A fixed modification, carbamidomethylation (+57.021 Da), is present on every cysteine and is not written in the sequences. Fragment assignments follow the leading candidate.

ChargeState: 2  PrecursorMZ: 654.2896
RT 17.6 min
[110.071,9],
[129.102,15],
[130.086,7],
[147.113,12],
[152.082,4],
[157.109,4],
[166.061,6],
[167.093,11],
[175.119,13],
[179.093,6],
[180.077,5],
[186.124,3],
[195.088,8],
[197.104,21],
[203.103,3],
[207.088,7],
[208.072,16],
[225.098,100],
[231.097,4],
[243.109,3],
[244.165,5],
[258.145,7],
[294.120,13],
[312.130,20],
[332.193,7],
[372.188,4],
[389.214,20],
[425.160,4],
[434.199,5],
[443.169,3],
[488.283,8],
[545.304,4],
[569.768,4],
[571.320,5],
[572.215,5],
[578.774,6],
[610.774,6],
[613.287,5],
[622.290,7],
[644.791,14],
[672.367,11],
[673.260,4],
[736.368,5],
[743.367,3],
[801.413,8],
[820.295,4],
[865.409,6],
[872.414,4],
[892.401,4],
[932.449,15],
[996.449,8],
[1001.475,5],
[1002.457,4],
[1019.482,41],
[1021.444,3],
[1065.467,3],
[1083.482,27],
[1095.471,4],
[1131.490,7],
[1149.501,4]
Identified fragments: 147.113 [y1] | 332.193 [y3] | 389.214 [y4] | 488.283 [y5] | 736.368 [y7] | 865.409 [y8] | 996.449 [y9] | 1083.482 [y10] | 610.774 [y11^2+] | 225.098 [b2] | 312.130 [b3] | 443.169 [b4] | 572.215 [b5] | 673.260 [b6] | 820.295 [b7] | 129.102 [y1-18] | 130.086 [y1-17] | 258.145 [y2-17] | 372.188 [y4-17] | 571.320 [y6-64] | 672.367 [y7-64] | 801.413 [y8-64] | 932.449 [y9-64] | 1019.482 [y10-64] | 1065.467 [y10-18] | 578.774 [y11-64^2+] | 207.088 [b2-18] | 294.120 [b3-18] | 425.160 [b4-18] | 197.104 [a2] | 622.290 [parent-64^2+] | 203.103 [ET-28 internal] | 231.097 [ET internal] | 243.109 [GGQ internal] | 110.071 [imm(H)]
Potential peptides:
#1 SHSMETM(+15.99)VGGQK	high, 99%
Modified residues: oxidation on M7; Backbone bonds with an ion: 10 of 11; Species: Homo sapiens; Precursor neutral mass: 1306.565 Da; Order taken from the database: G10-Q11

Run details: The sample was prepared from Homo sapiens. Sample conditions: clinical group: histologically normal; time: adult; material: natural killer cells; extract: SDS-PAGE gel protein fractionation; method: gel fractionation, LTQ Orbitrap Elite; fraction: 09. Enzyme used for proteolysis: trypsin. Which fragmentation method? HCD.